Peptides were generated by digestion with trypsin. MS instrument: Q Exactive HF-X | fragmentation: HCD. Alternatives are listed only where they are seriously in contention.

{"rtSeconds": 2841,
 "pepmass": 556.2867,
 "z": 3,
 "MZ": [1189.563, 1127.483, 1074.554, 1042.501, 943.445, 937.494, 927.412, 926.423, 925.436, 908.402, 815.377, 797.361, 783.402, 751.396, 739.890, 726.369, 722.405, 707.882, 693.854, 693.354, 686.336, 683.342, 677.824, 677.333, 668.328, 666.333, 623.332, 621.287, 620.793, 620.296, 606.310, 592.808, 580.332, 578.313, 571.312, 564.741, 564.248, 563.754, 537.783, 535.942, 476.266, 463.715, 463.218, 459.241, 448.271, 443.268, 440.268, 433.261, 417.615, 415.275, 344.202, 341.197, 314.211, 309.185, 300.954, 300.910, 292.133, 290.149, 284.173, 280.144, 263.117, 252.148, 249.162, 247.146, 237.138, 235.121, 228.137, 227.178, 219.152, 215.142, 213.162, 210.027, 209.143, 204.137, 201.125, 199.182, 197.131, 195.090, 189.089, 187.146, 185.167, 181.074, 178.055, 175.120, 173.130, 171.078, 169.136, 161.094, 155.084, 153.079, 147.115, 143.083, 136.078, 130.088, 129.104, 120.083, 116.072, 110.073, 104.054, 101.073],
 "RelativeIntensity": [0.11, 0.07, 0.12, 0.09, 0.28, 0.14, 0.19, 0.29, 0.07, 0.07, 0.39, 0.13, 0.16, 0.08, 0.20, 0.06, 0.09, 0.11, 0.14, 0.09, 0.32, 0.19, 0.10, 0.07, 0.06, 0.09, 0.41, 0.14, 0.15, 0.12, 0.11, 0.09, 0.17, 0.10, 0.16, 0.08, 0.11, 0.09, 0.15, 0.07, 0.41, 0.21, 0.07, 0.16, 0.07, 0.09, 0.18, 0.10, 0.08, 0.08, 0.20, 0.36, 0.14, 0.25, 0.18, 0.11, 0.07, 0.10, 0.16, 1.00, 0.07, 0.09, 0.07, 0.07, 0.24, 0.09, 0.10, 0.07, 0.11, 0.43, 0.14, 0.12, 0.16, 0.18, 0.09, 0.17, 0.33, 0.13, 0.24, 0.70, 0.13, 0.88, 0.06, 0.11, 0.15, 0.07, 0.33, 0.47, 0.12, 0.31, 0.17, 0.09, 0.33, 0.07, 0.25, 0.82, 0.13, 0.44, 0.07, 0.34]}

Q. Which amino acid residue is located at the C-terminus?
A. Lysine, symbol K.

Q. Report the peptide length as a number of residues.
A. Residues: 15.

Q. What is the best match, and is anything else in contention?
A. TSLYQHGTLAM(+15.99)LMGK, 85%; else TSLYQHGTLAMLM(+15.99)GK, 10%

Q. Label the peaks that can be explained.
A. y1+ at 147.115; y2+ at 204.137; y4+ at 448.271; y6+ at 666.333; y9+ at 937.494; y10+ at 1074.554; y10++ at 537.783; y12++ at 683.342; y13++ at 739.890; y14++ at 783.402; b2+ at 189.089; y1-H2O+ at 129.104; y1-NH3+ at 130.088; y11-H2O++ at 592.808; y13-CH4SO++ at 707.882; b2-H2O+ at 171.078; a2+ at 161.094; Q immonium at 101.073; M immonium at 104.054; H immonium at 110.073; Y immonium at 136.078

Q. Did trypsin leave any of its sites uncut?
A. No, none.

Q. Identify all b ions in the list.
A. b2.